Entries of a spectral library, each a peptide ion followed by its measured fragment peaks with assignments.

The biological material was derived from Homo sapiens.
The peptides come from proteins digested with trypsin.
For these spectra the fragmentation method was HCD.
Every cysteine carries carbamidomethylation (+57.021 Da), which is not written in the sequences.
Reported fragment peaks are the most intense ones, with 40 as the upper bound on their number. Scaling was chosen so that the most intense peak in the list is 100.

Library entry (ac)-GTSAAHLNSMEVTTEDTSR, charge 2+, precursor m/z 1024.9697
110.072 28 imm. H
175.119 5 y1
209.104 5 int AH
251.150 6 int HL
252.099 6
270.109 23 b3-18
341.147 36 b4-18
359.157 32 b4
363.199 42 y3
430.193 35 b5
478.226 12 y4
539.258 23 a6
567.254 86 b6
680.337 52 b7
708.320 13 y6
794.381 23 b8
801.366 6 y14-18^2
809.364 33 y7
810.372 89 y14^2
845.888 24 y15^2
881.412 21 b9
881.902 6
908.436 26 y8
924.923 12 y17^2
994.447 11 b10-18
1006.953 12
1012.461 5 b10
1015.966 53 precursor-18^2
1016.459 82 precursor-17^2
1037.486 25 y9
1141.493 20 b11
1168.515 13 y10
1240.574 18 b12
1255.559 41 y11
1352.564 10 y12-17
1369.599 100 y12
1482.681 81 y13
1619.741 37 y14
1686.734 12 b16
1690.777 13 y15
Probability correct: 99%

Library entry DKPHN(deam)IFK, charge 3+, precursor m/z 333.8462
110.072 10 imm. H
115.087 10
120.081 37 imm. F
129.103 100 y1-18
130.087 27 y1-17
147.113 29 y1
166.061 6
166.086 6
184.108 8
198.124 6
201.124 9 int N(deam)I-28
209.093 21
225.627 19
226.118 27 b2-18
226.152 6
229.118 5 int N(deam)I
235.119 29 int PH
239.624 10 b4^2
276.171 7 y2-18
289.829 10
294.182 33 y2
297.137 10 b5^2
327.843 6 precursor-18^3
330.180 10 y5^2
336.167 11
350.146 15 int PHN(deam)
365.216 6
378.215 8
378.706 44 y6^2
407.266 18 y3
414.747 6
460.233 7 b4-18
463.230 11 int PHN(deam)I
478.241 7 b4
521.310 6
522.294 32 y4
593.268 12 b5
610.298 8 int PHN(deam)IF
659.353 16 y5
706.351 6 b6
Probability correct: 99%

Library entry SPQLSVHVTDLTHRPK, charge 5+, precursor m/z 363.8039
110.072 100 imm. H
129.103 15 y1-18
157.097 27 a2
159.114 29
185.092 31 b2
197.129 20
201.123 7 int LS
209.140 29 int VH-28
226.120 24 int PQ
237.135 39 int VH
239.114 8 int TH
244.166 19 y2
260.652 8 y4-17^2
269.166 69 y4^2
277.141 14
294.168 8 int HR
313.151 18 b3
319.692 46 y5^2
324.167 23 int SVH
376.232 25 y6^2
383.242 7 y3-17
395.890 15
396.221 16
400.268 38 y3
401.892 26 y10^3
402.226 37 y10^3 13C
409.227 20
423.234 8 int SVHV
453.210 20 int HVTD
463.923 17 y12^3
480.748 18
484.267 24 y8^2
489.258 16
533.805 32 y9^2
537.327 65 y4
602.334 18 y10^2
638.376 35 y5
709.774 8
751.448 8
967.538 16 y8
Probability correct: 99%